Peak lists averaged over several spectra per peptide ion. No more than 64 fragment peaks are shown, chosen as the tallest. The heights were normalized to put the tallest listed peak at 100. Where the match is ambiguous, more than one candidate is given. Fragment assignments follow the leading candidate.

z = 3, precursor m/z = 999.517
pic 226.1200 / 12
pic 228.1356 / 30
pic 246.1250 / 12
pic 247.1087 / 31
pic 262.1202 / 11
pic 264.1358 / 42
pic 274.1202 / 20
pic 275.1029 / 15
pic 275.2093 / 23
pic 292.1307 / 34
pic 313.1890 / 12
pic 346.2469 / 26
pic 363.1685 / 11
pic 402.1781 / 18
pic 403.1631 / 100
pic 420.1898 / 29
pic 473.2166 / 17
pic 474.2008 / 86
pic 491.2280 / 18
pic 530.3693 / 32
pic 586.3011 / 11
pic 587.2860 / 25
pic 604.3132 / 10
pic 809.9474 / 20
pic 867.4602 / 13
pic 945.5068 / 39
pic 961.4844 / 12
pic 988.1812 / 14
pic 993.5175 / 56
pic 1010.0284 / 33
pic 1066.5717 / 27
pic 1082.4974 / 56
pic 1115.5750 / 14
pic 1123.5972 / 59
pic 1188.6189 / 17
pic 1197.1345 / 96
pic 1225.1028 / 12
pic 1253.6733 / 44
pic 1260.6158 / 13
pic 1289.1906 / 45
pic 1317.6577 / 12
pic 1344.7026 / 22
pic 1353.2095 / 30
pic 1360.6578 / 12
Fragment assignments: 275.21 = y2 +KK | 346.25 = y3 +A | 530.37 = y5 +AI | 809.95 = y14^2 | 867.46 = y15^2 +D | 945.51 = y17^2 +GV | 1010.03 = y18^2 +E | 1066.57 = y19^2 +L | 1123.60 = y20^2 +N | 1197.13 = y21^2 +F | 1253.67 = y22^2 +L | 1289.19 = y23^2 +A | 1353.21 = y24^2 +Q | 292.13 = b2 +QY | 420.19 = b3 +Q | 491.23 = b4 +A | 604.31 = b5 +L | 1188.62 = y21-NH3^2 | 1344.70 = y24-NH3^2 | 274.12 = b2-H2O | 275.10 = b2-NH3 | 402.18 = b3-H2O | 403.16 = b3-NH3 | 473.22 = b4-H2O | 474.20 = b4-NH3 | 586.30 = b5-H2O | 587.29 = b5-NH3 | 961.48 = b8-NH3 | 1360.66 = b12-H2O | 1225.10 = b21-H2O^2 | 1260.62 = b22-H2O^2 | 1317.66 = b23-NH3^2 | 264.14 = a2 | 993.52 = precursor-H2O^3 | 228.14 = int NL | 262.12 = int FN | 313.19 = int QAL | 363.17 = int YQA
Peptide call: QYQALFNLEGVDLEFRDEALDAIAKK
Estimated confidence: confident
Explained intensity: 89% | Cleavages seen: 13 of 25 | Protein match: ATP-dependent Clp protease ATP-binding subunit ClpX (clpX, P0A6H1) | Position in protein: 336-361 | Protein's organism: Escherichia coli

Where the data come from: Organism: Escherichia coli. Fragmentation was done with HCD.